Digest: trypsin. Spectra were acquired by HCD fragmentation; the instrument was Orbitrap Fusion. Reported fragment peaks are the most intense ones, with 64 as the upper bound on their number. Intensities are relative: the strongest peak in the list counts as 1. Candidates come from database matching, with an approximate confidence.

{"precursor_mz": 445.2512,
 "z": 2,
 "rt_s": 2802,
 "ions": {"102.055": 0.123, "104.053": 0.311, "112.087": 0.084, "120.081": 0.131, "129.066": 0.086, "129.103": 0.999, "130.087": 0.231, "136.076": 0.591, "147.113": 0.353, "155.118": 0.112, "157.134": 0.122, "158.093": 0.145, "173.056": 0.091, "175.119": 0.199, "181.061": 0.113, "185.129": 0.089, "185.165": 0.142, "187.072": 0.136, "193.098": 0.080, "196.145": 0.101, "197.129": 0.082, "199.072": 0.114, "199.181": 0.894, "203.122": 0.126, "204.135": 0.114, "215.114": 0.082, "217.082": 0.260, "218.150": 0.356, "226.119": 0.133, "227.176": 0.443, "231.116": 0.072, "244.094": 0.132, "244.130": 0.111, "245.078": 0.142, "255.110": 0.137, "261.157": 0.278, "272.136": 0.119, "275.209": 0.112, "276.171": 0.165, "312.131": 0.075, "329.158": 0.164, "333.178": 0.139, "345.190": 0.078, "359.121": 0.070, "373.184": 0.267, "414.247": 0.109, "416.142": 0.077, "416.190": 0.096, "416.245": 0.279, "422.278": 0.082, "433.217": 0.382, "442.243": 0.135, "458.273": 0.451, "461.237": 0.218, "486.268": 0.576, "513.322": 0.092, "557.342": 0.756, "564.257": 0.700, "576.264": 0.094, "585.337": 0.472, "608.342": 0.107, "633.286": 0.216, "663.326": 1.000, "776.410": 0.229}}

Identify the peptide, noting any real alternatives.
ILVMSNGR [very high, 99%]

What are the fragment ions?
{"663.326": "y6", "199.181": "a2", "564.257": "y5", "227.176": "b2", "433.217": "y4", "104.053": "immonium M", "776.410": "y7", "175.119": "y1", "329.158": "y3-NH3", "158.093": "y1-NH3", "416.190": "y4-NH3", "112.087": "immonium R-NH3", "215.114": "y2-NH3"}

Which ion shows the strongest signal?
The signal at m/z 663.326 corresponds to y6, namely the last 6 residues (VMSNGR), charge 1+.

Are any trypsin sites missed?
It has none.